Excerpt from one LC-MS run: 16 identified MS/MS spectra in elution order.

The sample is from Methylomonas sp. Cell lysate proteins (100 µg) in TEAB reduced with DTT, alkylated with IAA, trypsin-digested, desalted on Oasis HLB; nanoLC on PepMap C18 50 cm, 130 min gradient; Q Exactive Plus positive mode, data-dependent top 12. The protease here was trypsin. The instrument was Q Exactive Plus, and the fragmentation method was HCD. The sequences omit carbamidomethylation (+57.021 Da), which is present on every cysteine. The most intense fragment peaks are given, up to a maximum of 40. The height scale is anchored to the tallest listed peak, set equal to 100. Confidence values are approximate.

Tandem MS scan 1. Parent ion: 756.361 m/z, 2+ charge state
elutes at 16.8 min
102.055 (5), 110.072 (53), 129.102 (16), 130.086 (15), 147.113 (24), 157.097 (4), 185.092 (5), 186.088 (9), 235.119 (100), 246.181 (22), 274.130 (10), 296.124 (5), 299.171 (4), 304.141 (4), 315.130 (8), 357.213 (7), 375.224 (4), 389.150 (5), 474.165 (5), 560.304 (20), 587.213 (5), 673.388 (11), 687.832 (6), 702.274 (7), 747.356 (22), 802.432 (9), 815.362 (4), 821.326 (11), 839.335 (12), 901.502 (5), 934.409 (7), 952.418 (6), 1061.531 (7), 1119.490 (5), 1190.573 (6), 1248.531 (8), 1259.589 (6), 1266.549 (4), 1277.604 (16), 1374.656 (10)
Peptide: HPSECVEIGQEVK
Confidence in the match: very high, 99%
Annotated peaks: b2 235.119, Imm-H 110.072, y1 147.113, prec-H2O^2+ 747.356, y2 246.181, y5 560.304, y11 1277.604, y1-H2O 129.102, y1-NH3 130.086, b7 839.335, y6 673.388, b7-H2O 821.326, y12 1374.656, y7 802.432, int GQ 186.088, int GQE 315.130, b11-H2O 1248.531, int PSECVE 702.274, y9 1061.531, b8-H2O 934.409, y3-H2O 357.213, y12^2+ 687.832, y10 1190.573, y11-H2O 1259.589, b8 952.418, b10-H2O 1119.490, y8 901.502, Imm-E 102.055, int PS 185.092, int PSEC 474.165, int ECV 389.150, b3-H2O 304.141, y3 375.224, b11 1266.549, int PS-CO 157.097, int IGQ 299.171

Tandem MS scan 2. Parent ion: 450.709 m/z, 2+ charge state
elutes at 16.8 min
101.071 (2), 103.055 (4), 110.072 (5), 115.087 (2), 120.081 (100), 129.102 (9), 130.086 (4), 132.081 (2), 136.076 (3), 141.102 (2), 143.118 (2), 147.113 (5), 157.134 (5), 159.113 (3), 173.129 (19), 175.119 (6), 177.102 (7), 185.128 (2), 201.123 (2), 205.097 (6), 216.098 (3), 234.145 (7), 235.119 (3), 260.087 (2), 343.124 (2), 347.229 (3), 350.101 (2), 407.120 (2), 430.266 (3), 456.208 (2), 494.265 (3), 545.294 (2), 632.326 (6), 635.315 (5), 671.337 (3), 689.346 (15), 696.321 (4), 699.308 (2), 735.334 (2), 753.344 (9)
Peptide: FGSDM[Oxidation]LSK
Confidence in the match: very high, 99%
Annotated peaks: Imm-F 120.081, int LS-CO 173.129, y7-CH4SO 689.346, y7 753.344, y1-H2O 129.102, a2 177.102, y2 234.145, y6-CH4SO 632.326, b2 205.097, y1 147.113, y1-NH3 130.086, y6 696.321, y4-CH4SO 430.266, y3 347.229, y4 494.265, int LS 201.123, int SDM[Oxidation] 350.101, y7-H2O 735.334, y5-CH4SO 545.294, int GSD 260.087

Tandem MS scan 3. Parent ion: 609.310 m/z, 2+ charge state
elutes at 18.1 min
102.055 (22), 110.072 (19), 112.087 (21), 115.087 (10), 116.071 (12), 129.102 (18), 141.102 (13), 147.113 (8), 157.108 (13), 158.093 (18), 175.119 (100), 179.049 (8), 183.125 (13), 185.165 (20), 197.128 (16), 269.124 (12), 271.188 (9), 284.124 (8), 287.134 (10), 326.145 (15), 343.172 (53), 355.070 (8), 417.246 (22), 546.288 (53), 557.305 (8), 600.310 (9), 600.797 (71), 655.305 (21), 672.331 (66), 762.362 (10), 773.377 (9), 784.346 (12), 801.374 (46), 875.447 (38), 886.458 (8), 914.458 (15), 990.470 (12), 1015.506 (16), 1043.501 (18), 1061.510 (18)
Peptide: RADLTDELER
Confidence in the match: very high, 99%
Annotated peaks: y1 175.119, prec-NH3^2+ 600.797, b6 672.331, y4 546.288, b3 343.172, b7 801.374, y7 875.447, Imm-E 102.055, y3 417.246, b6-NH3 655.305, Imm-R-NH3 112.087, y1-NH3 158.093, b9 1043.501, y9 1061.510, a9 1015.506, b3-NH3 326.145, b8 914.458, y1-H2O 157.108, b7-NH3 784.346, y8 990.470, y6 762.362, y2-NH3 287.134, prec-H2O^2+ 600.310, a7 773.377, a8 886.458, b5 557.305

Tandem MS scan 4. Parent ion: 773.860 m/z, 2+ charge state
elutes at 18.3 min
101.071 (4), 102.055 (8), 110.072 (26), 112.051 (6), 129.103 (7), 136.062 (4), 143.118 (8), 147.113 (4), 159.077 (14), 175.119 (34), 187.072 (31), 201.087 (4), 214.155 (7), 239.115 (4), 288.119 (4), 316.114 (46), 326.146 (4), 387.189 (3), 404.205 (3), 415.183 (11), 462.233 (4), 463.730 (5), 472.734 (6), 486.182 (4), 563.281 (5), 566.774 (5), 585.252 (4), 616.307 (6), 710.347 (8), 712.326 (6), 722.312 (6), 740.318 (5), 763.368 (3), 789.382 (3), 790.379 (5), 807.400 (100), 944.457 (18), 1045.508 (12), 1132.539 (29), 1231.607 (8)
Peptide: DAEVSTHPFTTADR
Confidence in the match: very high, 99%
Annotated peaks: y7 807.400, b3 316.114, y1 175.119, b2 187.072, y10 1132.539, Imm-H 110.072, y8 944.457, a2 159.077, y9 1045.508, b4 415.183, y6 710.347, Imm-E 102.055, y11 1231.607, a7 712.326, y11^2+ 616.307, b7-H2O 722.312, y8^2+ 472.734, y8-H2O^2+ 463.730, y10^2+ 566.774, y5 563.281, b7 740.318, y7-NH3 790.379, int AE 201.087, int TH 239.115, y4 462.233, a3 288.119, int STH 326.146, b6-H2O 585.252, y7^2+ 404.205, a4 387.189

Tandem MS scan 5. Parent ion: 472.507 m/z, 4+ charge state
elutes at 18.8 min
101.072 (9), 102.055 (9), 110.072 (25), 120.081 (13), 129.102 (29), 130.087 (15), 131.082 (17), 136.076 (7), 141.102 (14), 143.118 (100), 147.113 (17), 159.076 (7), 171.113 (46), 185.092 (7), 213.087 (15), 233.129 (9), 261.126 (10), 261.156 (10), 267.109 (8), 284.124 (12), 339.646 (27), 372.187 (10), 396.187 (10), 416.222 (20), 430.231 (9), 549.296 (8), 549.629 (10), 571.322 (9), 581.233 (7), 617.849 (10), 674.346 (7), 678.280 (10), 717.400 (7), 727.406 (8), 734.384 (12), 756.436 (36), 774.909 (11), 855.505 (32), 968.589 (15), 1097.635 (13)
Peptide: AVAPDAQHEIVGIRPGEK
Confidence in the match: very high, 99%
Annotated peaks: a2 143.118, b2 171.113, y7 756.436, y8 855.505, y1-H2O 129.102, Imm-H 110.072, y1 147.113, int PD 213.087, y9 968.589, y1-NH3 130.087, y10 1097.635, int APD 284.124, y14^2+ 774.909, int PDAQHE 678.280, y15^3+ isotope 549.629, y11^2+ 617.849, y4 430.231, Imm-E 102.055, Imm-Q 101.072, y15^3+ 549.296, int HE 267.109, y13^2+ 717.400, int PD-CO 185.092

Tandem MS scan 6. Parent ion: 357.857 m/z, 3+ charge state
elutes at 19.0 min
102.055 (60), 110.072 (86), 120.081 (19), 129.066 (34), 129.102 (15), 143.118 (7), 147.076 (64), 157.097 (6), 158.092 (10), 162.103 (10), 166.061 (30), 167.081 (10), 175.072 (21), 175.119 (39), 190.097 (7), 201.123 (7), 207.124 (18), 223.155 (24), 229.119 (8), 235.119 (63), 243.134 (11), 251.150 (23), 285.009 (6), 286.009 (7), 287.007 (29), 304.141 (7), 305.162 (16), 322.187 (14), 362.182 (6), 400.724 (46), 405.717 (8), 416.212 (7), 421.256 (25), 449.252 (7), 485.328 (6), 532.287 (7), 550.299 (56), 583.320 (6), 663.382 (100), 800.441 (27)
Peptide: SSPHLEVFR
Confidence in the match: very high, 99%
Annotated peaks: y5 663.382, Imm-H 110.072, a2 147.076, int PH 235.119, Imm-E 102.055, y4 550.299, y6^2+ 400.724, y1 175.119, y6 800.441, y3 421.256, int HL-CO 223.155, int HL 251.150, b2 175.072, Imm-F 120.081, int PH-CO 207.124, y2-NH3 305.162, y2 322.187, int LE 243.134, y1-NH3 158.092, int EV 229.119, y7^2+ 449.252, y4-H2O 532.287, int EV-CO 201.123

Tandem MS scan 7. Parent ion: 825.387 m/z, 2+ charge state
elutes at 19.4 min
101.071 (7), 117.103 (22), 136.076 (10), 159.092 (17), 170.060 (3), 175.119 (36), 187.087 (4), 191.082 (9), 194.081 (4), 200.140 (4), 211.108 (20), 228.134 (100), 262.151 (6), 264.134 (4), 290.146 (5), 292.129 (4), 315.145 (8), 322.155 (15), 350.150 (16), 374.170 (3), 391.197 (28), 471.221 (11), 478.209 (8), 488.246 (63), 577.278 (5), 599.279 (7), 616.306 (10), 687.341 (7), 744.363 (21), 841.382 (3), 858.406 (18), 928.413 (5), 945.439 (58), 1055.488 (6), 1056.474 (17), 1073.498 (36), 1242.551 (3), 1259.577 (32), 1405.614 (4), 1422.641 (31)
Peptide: VQYWQSNGAQPTDR
Confidence in the match: very high, 99%
Annotated peaks: b2 228.134, y4 488.246, y9 945.439, y10 1073.498, y1 175.119, b11 1259.577, y12 1422.641, b3 391.197, y7 744.363, b2-NH3 211.108, y8 858.406, y10-NH3 1056.474, Imm-W 159.092, int YW 350.150, int YW-CO 322.155, y4-NH3 471.221, Imm-Y 136.076, y5 616.306, int QYW 478.209, int WQ 315.145, y6 687.341, Imm-Q 101.071, y5-NH3 599.279, y10-H2O 1055.488, b4 577.278, y9-NH3 928.413, y2 290.146, int QY 292.129, int QY-CO 264.134, y12-NH3 1405.614, a2 200.140, y8-NH3 841.382, b3-NH3 374.170, b11-NH3 1242.551

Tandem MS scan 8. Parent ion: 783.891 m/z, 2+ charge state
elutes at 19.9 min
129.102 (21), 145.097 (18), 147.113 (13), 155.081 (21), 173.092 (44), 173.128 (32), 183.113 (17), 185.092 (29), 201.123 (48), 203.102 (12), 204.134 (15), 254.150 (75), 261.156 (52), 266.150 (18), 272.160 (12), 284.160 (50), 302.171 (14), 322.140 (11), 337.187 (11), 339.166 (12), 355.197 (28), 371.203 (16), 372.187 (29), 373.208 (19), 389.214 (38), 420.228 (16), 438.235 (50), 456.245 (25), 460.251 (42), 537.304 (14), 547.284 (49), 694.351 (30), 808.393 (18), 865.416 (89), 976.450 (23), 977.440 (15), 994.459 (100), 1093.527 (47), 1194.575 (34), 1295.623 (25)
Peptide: ATVTTVEGNFSAQGGK
Confidence in the match: very high, 99%
Annotated peaks: y10 994.459, y9 865.416, b3-H2O 254.150, y3 261.156, int TVT-H2O 284.160, y6 547.284, int TV 201.123, y11 1093.527, b2 173.092, y5 460.251, y4 389.214, y12 1194.575, int TV-CO 173.128, y7 694.351, y4-NH3 372.187, int TT-H2O 185.092, b4-H2O 355.197, y13 1295.623, b5-H2O 456.245, y10-H2O 976.450, y1-H2O 129.102, b2-H2O 155.081, b4 373.208, a2 145.097, y8 808.393, int TV-H2O 183.113, y4-H2O 371.203, y10-NH3 977.440, y2 204.134, int TVT 302.171, y1 147.113, b3 272.160, int TT 203.102

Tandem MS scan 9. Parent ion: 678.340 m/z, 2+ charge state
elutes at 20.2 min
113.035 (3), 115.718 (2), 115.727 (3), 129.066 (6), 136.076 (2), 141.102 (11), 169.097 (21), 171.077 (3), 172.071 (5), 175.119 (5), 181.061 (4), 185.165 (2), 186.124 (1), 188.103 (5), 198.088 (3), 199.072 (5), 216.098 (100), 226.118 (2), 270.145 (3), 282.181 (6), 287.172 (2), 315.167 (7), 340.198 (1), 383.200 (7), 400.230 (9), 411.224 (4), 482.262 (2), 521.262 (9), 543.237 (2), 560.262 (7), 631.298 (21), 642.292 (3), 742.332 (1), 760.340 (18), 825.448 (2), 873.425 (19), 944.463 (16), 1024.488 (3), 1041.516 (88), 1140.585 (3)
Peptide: TNVPALEACPQR
Confidence in the match: very high, 99%
Annotated peaks: b2 216.098, y9 1041.516, y5 631.298, int PA 169.097, y7 873.425, y6 760.340, y8 944.463, int PA-CO 141.102, y3 400.230, y9^2+ 521.262, b3 315.167, y4 560.262, y3-NH3 383.200, int PAL 282.181, b2-NH3 199.072, a2 188.103, y1 175.119, int PALE 411.224, y10 1140.585, int PALEAC 642.292, b2-H2O 198.088, y9-NH3 1024.488, int PQ 226.118, y4-NH3 543.237, int PALEA 482.262, a3 287.172, y6-H2O 742.332

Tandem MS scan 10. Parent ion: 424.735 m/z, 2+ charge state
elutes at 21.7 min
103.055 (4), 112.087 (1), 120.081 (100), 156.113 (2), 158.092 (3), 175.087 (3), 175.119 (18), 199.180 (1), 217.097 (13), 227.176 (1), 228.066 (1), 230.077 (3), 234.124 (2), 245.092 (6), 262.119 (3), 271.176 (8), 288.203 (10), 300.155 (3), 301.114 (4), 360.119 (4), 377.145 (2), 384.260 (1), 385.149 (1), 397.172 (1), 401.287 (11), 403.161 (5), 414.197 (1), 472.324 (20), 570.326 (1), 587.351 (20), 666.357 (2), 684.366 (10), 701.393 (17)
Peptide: FNDAILR
Confidence in the match: very high, 99%
Annotated peaks: Imm-F 120.081, y5 587.351, y4 472.324, y1 175.119, y6 701.393, y3 401.287, y6-NH3 684.366, y2 288.203, y2-NH3 271.176, b2-NH3 245.092, int NDA 301.114, b3-NH3 360.119, b2 262.119, int ND 230.077, y1-NH3 158.092, int DAI 300.155, b3 377.145, a2 234.124, int NDAI 414.197, y3-NH3 384.260, Imm-R-NH3 112.087, int IL 227.176, y5-NH3 570.326, int IL-CO 199.180

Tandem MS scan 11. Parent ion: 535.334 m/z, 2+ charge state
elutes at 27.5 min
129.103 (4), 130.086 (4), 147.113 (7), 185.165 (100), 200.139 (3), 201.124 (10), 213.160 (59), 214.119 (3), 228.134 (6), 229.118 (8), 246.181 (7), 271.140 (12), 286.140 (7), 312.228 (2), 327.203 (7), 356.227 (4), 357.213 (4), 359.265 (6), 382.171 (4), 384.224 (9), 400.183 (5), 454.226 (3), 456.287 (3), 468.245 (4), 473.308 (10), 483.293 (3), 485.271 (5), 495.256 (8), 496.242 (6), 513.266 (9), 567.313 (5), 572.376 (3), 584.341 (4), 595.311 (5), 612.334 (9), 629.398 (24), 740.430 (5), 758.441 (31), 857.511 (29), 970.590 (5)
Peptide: VLVEGVNLVK
Confidence in the match: very high, 99%
Annotated peaks: a2 185.165, b2 213.160, y7 758.441, y8 857.511, y6 629.398, int GVN 271.140, y4 473.308, int VE-CO 201.124, int GVNL 384.224, int VE 229.118, int VNL 327.203, y2 246.181, y1 147.113, int VEG 286.140, y3 359.265, int NL 228.134, int EGVN 400.183, y9 970.590, y7-H2O 740.430, y1-NH3 130.086, y1-H2O 129.103, int NL-CO 200.139, y5 572.376, int VN 214.119, b3 312.228

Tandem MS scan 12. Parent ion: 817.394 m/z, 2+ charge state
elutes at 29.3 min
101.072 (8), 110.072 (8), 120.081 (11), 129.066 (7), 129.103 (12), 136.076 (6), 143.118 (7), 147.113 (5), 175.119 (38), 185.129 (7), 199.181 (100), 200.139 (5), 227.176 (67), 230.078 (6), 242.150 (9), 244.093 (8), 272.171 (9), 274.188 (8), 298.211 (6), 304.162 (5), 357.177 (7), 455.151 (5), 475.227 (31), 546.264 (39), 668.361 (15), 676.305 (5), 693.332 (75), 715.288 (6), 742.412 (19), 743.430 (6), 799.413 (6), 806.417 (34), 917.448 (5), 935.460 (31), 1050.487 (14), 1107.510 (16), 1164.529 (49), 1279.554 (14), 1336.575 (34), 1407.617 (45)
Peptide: LLAGDGGDEIFAGNER
Confidence in the match: very high, 99%
Annotated peaks: a2 199.181, y6 693.332, b2 227.176, y11 1164.529, y14 1407.617, y5 546.264, y1 175.119, y13 1336.575, y7 806.417, y8 935.460, y4 475.227, y10 1107.510, y12 1279.554, y9 1050.487, Imm-F 120.081, int LAG 242.150, int NE 244.093, int AG-CO 101.072, int AG 129.066, int LA 185.129, int LAGD 357.177, b3 298.211, int GDG 230.078, y8-H2O 917.448, y6-NH3 676.305, y2 304.162

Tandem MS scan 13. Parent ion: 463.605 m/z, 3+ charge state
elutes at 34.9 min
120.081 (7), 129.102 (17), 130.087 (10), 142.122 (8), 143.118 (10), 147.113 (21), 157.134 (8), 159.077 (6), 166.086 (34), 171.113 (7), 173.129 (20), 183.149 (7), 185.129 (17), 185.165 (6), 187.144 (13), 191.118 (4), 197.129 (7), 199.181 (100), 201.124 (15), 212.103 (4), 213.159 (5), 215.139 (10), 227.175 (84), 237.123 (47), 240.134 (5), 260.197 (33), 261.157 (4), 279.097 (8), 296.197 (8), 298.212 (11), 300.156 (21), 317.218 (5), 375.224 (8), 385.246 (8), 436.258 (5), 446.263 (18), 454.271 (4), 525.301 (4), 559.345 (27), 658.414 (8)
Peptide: LTVASASTVLADIK
Confidence in the match: very high, 99%
Annotated peaks: y2 260.197, y5 559.345, y1 147.113, int LAD 300.156, y4 446.263, y1-H2O 129.102, a2 187.144, b2 215.139, y1-NH3 130.087, y6 658.414, b4 385.246, y3 375.224, b3-H2O 296.197, b2-H2O 197.129, b6-H2O 525.301, b5-H2O 454.271

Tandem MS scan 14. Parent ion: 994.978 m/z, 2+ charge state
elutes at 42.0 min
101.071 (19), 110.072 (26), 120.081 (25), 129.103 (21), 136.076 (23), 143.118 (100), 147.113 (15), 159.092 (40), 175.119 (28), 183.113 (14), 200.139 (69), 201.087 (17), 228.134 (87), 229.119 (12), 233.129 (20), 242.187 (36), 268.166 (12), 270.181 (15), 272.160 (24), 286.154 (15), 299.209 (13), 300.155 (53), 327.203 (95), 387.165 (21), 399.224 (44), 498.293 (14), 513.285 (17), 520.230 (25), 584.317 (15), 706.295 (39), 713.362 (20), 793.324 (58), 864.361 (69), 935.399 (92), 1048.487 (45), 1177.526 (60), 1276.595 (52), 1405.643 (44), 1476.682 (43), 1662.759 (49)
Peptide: NLVWAEVEIAASGECQGR
Confidence in the match: very high, 99%
Annotated peaks: b3 327.203, y9 935.399, b2 228.134, a2 200.139, y8 864.361, y11 1177.526, y7 793.324, int AEV 300.155, y12 1276.595, y15 1662.759, y10 1048.487, y13 1405.643, y14 1476.682, Imm-W 159.092, y6 706.295, y1 175.119, y4 520.230, int WAE 387.165, b6 713.362, Imm-Q 101.071, b4 513.285, int AE 201.087, b5 584.317, int VW 286.154, a3 299.209, int EV 229.119

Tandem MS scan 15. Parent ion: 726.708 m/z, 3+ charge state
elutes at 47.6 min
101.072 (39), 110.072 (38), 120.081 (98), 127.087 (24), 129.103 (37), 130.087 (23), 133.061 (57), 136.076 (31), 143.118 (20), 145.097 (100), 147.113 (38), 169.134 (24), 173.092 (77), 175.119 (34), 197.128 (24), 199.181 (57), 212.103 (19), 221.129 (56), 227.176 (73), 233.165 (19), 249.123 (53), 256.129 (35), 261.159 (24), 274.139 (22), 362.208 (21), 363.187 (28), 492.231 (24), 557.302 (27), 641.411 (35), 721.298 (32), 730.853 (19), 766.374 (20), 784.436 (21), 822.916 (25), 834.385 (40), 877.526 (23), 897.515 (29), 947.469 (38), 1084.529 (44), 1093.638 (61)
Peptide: TATFLLATFQHLINDESEK
Confidence in the match: very high, 99%
Annotated peaks: a2 145.097, Imm-F 120.081, b2 173.092, int LL 227.176, int LL-CO 199.181, int TF-CO 221.129, int TF 249.123, y9 1084.529, y7 834.385, Imm-Q 101.072, Imm-H 110.072, y8 947.469, y1 147.113, y1-H2O 129.103, b3-H2O 256.129, y6 721.298, y3 363.187, y14^2+ 822.916, int FL 261.159, y4 492.231, y1-NH3 130.087, b3 274.139, int TFL 362.208, y13^2+ 766.374, int FL-CO 233.165, y12^2+ 730.853

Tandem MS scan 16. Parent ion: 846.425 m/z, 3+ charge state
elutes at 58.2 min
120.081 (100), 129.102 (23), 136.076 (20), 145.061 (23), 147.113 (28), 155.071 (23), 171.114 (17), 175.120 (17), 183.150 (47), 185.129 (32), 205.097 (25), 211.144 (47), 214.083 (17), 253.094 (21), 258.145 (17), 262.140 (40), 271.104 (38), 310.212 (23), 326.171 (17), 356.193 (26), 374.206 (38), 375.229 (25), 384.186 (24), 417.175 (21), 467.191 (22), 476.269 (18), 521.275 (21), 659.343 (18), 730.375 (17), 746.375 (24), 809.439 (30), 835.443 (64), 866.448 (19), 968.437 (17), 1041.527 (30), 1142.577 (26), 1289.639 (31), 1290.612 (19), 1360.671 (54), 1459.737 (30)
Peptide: GSSGLFGFDPIVAFTHEAETVLDK
Confidence in the match: high, 90%
Annotated peaks: Imm-F 120.081, y15^2+ 835.443, y12 1360.671, int PI 211.144, int PI-CO 183.150, y2 262.140, b4-H2O 271.104, y11 1289.639, y9 1041.527, y13 1459.737, y1 147.113, y10 1142.577, int FG 205.097, b5-H2O 384.186, y1-H2O 129.102, int PIV 310.212, b2 145.061, int FGFD 467.191, int GFDP 417.175, int GL 171.114, y13^2+ 730.375, b3-H2O 214.083, int SGL 258.145, int DPI 326.171